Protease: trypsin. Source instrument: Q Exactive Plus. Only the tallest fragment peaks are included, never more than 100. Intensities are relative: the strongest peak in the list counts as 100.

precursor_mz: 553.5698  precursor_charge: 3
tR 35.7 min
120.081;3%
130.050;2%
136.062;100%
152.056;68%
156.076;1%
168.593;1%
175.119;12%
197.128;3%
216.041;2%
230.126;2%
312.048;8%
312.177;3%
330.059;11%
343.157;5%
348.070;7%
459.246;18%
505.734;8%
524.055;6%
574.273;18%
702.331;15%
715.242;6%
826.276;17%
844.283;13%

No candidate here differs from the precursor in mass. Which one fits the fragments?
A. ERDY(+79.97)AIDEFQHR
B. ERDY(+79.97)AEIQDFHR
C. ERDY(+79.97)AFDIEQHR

The answer is B, ERDY(+79.97)AEIQDFHR. Matched b and y ions: 3 for A, 8 for B and 3 for C.

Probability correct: 0.99
Fragment annotation:
120.081	imm(F)
175.119	y1
216.041	imm(Y(ph))
230.126	y3 2+
312.177	y2
343.157	y5-NH3 2+
459.246	y3
574.273	y4
702.331	y5
715.242	b5
826.276	b6-H2O
844.283	b6